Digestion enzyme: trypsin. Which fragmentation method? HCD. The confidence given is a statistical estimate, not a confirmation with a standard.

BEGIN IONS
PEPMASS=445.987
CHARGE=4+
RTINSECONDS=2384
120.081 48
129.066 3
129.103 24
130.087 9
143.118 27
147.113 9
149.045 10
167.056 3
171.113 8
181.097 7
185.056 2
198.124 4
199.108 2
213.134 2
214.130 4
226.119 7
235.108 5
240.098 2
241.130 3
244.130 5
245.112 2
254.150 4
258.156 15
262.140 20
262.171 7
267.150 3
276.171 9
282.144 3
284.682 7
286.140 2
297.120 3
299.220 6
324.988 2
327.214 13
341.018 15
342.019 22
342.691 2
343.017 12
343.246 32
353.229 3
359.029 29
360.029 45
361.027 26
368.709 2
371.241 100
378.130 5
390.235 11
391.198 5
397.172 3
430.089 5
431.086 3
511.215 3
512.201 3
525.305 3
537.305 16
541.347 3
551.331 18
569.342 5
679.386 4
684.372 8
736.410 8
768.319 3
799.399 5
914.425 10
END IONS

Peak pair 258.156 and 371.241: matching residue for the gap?
The observed gap, 113.085, agrees with the residue mass of leucine or isoleucine (L/I), 113.084.

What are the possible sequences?
RTLPTQGIDDFFKDK [99%]

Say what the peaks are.
mz,ion
120.081,immonium F
129.103,y1-18
130.087,y1-17
143.118,internal GI-28
147.113,y1
171.113,internal GI
181.097,internal PT-18
199.108,internal PT
241.130,b2-17
244.130,y2-18
245.112,y2-17
258.156,b2
262.140,y2
276.171,b5-18^2
286.140,internal GID
342.691,y5^2
343.246,a3
353.229,b3-18
368.709,b7-18^2
371.241,b3
378.130,internal DDF
390.235,y3
391.198,y6-18^2
537.305,y4
541.347,a5
551.331,b5-18
569.342,b5
679.386,b6-18
684.372,y5
736.410,b7-18
799.399,y6
914.425,y7

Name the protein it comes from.
Cytochrome P450 4F12 (CYP4F12, Q9HCS2), residues 276 to 290.

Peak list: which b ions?
b2, b3 and b5.

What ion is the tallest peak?
The m/z 371.241 peak is b3, meaning the first 3 residues (RTL), charge 1+.

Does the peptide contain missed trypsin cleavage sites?
The number of missed sites is 2: after R1 and K13.